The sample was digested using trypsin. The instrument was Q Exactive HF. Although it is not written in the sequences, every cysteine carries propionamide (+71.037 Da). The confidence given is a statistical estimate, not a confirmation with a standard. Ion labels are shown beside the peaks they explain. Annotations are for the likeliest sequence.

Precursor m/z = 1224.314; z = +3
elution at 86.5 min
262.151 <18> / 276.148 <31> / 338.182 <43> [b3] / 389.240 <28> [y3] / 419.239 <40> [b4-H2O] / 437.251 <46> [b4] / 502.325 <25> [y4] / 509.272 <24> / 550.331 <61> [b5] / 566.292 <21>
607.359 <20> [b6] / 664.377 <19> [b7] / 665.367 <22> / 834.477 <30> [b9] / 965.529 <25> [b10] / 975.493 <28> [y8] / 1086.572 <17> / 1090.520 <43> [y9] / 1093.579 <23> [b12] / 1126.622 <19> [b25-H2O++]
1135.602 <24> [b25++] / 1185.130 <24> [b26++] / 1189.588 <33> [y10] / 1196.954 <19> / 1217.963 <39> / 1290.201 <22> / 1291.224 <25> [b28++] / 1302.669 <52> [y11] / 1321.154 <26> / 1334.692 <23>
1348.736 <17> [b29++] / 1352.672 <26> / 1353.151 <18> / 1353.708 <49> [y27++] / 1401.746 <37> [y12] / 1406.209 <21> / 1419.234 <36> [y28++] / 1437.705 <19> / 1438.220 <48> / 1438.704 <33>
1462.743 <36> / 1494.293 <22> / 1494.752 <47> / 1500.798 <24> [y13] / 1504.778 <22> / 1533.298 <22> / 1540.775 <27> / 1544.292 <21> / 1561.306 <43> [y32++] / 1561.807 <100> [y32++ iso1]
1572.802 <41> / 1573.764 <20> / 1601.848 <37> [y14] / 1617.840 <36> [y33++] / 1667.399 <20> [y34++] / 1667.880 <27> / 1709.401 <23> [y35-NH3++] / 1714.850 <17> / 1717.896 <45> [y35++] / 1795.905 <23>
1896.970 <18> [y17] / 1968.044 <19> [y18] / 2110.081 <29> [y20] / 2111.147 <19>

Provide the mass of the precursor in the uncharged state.
Neutral mass = 3 × (m/z − 1.00728) = 3669.920 Da.

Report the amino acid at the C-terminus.
Lysine (K).

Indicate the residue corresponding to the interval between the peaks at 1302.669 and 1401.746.
Observed 99.077, residue mass 99.068, matched to valine (V).

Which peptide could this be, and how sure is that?
HVTVIGGGLMGAGIAQVAAATGHTVVLVDQTEDILEK, 99%

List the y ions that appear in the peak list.
y3, y4, y8, y9, y10, y11, y12, y13, y14, y17, y18, y20, y27, y28, y32, y33, y34 and y35.

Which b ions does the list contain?
b3, b4, b5, b6, b7, b9, b10, b12, b25, b26, b28 and b29.